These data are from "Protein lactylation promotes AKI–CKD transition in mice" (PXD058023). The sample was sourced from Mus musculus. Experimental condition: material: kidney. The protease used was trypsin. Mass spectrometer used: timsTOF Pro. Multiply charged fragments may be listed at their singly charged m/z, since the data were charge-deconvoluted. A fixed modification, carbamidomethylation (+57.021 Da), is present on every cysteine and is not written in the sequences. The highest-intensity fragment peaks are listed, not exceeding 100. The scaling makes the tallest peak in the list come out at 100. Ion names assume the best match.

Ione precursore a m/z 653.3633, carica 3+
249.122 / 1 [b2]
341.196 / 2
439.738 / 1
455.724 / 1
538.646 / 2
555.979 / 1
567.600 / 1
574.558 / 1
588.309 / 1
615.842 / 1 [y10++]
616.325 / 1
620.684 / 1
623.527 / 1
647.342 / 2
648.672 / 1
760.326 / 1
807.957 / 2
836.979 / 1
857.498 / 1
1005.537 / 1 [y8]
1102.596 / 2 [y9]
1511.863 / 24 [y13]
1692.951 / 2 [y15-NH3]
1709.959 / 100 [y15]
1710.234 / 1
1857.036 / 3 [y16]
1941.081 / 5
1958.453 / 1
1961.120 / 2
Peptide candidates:
* TFPTPIAKPPVFTGK[+86.0368]DR (confidence 0.35)